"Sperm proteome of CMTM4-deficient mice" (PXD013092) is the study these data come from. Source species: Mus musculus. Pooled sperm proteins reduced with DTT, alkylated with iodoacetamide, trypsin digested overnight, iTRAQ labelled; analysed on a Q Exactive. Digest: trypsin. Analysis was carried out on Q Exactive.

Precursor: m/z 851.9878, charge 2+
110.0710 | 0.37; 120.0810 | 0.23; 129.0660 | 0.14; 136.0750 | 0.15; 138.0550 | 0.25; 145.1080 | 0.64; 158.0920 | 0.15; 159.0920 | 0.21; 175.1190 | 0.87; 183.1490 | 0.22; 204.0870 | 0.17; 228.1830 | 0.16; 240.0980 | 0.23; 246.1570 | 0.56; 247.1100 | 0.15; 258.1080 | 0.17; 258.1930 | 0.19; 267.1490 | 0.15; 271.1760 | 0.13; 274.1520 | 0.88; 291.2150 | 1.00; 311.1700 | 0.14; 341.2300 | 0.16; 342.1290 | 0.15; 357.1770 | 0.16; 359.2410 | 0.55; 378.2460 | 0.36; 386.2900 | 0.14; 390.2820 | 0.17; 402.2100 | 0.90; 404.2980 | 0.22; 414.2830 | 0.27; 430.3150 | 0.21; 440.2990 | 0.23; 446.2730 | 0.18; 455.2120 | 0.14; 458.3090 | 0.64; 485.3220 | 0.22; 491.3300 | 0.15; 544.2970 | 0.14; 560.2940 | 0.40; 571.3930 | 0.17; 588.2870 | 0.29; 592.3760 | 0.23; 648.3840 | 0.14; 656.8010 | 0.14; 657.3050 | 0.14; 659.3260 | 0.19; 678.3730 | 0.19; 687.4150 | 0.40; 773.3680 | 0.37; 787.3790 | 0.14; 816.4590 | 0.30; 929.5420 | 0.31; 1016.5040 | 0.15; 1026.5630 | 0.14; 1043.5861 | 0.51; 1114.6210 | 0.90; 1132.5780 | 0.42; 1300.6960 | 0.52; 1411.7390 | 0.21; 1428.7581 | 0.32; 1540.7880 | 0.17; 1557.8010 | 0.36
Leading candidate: [+144.1021]-LTVLPDELC[+57.0215]NLK[+144.1021], very high, 99%
Formula: C70[13C]6H131N17[15N]2O22S
Share of listed intensity explained: 28%
Bonds covered: 7 of 11
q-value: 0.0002
Protein: Leucine-rich repeat-containing protein 57 (Lrrc57, Q9D1G5)
Residues: 74-85
Observed mass: 1701.961 Da
Order taken from the database: P5-L8, C9-N10
Assignments:
145.1080  tag ion
258.1930  b1
291.2150  y1
341.2300  b2-H2O
342.1290  int(PDE)
359.2410  b2
386.2900  y2-H2O
404.2980  y2
430.3150  a3
440.2990  b3-H2O
455.2120  int(LPDE)
458.3090  b3
571.3930  b4
678.3730  y4
1132.5780  y8
1428.7581  y11-NH3